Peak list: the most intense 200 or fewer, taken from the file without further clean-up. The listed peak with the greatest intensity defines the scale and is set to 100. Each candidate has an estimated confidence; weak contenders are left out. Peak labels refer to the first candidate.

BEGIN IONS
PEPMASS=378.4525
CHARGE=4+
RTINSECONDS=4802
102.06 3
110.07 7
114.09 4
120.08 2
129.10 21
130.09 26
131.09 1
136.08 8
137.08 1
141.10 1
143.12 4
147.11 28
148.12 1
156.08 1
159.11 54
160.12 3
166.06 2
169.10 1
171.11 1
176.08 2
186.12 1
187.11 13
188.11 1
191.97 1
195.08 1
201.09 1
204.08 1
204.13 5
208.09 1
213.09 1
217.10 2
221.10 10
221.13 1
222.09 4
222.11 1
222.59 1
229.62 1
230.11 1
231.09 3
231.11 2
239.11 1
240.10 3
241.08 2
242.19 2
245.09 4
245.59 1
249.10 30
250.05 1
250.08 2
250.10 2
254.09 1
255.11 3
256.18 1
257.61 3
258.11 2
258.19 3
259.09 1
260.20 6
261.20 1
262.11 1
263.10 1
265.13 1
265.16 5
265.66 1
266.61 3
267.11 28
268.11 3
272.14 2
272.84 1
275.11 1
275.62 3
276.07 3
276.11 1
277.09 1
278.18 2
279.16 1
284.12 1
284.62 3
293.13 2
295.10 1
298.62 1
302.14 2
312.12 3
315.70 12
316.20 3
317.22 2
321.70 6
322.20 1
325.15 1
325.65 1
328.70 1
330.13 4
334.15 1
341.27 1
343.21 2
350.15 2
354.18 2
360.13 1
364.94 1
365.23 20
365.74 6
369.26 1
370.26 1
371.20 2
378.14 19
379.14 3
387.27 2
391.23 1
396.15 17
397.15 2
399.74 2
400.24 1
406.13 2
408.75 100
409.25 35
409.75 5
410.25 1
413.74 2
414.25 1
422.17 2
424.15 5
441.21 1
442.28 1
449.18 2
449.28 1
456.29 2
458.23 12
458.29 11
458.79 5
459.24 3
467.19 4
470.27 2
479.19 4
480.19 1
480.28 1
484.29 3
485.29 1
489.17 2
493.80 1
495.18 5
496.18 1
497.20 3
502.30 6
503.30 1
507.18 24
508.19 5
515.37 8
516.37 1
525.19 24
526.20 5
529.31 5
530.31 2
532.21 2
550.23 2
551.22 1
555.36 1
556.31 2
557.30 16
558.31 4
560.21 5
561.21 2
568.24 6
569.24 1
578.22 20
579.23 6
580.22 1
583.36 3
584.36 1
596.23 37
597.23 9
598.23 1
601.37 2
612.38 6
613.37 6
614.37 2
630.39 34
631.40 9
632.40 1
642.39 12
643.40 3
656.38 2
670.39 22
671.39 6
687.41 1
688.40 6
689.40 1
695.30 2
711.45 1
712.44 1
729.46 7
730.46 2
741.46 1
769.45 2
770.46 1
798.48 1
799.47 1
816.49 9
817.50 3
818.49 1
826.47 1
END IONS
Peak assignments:
y1: 147.11
y2: 260.20
y4: 515.37
y4^2+: 258.19
y5: 630.39
y5^2+: 315.70
y6: 729.46
y6^2+: 365.23
y7: 816.49
y7^2+: 408.75
y7^3+: 272.84
y8^2+: 458.29
y9^2+: 493.80
b2: 267.11
b3: 396.15
b4: 525.19
b4^2+: 263.10
b5: 596.23
b5^2+: 298.62
b6: 695.30
y1-H2O: 129.10
y1-NH3: 130.09
y2-H2O: 242.19
y5-H2O: 612.38
y5-NH3: 613.37
y6-H2O: 711.45
y7-H2O: 798.48
y7-H2O^2+: 399.74
y7-NH3^2+: 400.24
y8-H2O^2+: 449.28
b2-H2O: 249.10
b4-H2O: 507.18
b4-H2O^2+: 254.09
b5-H2O: 578.22
a1: 102.06
a2: 239.11
a4: 497.20
a5: 568.24
int AV-CO: 143.12
int VS-CO: 159.11
int VS-H2O: 169.10
int AV: 171.11
int VS: 187.11
int EA: 201.09
int EE-H2O: 241.08
int RV: 256.18
int EE: 259.09
int DR: 272.14
int SVD-H2O: 284.12
int SVD: 302.14
int EEA-H2O: 312.12
int EEA: 330.13
int RVL: 369.26
int SVDR: 458.23
int HEEA: 467.19
int VDRV: 470.27
int DRVL: 484.29
imm. H: 110.07
y1-NH3 13C: 131.09
y1 13C: 148.12
int VS-CO 13C: 160.12
int VS 13C: 188.11
b2-H2O 13C: 250.10
y2 13C: 261.20
b2 13C: 268.11
y5^2+ 13C: 316.20
y6^2+ 13C: 365.74
b3 13C: 397.15
y7^2+ 13C: 409.25
y7^2+ 13C2: 409.75
y7^2+ 13C3: 410.25
y8^2+ 13C: 458.79
int SVDR 13C: 459.24
int DRVL 13C: 485.29
b4-H2O 13C: 508.19
y4 13C: 516.37
b4 13C: 526.20
a5 13C: 569.24
b5-H2O 13C: 579.23
b5-H2O 13C2: 580.22
b5 13C: 597.23
y5-NH3 13C: 614.37
y5 13C: 631.40
y5 13C2: 632.40
y6 13C: 730.46
y7 13C: 817.50
y7 13C2: 818.49
Suggested sequence: EHEEAVSVDRVLK 99%
Calculated monoisotopic mass: 1509.7787 Da
Matched intensity: 71%
Bonds covered: 10 of 12
Precursor neutral mass: 1509.781 Da
Order taken from the database: E1-H2, R10-V11

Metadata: The sample derives from Homo sapiens. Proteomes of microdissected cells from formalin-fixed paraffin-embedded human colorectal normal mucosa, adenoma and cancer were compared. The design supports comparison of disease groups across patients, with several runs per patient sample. Recorded for this sample: material: colorectal tissue, microdissected cells (FFPE); clinical group: cancer. Proteins were cut into peptides with trypsin. These are HCD spectra.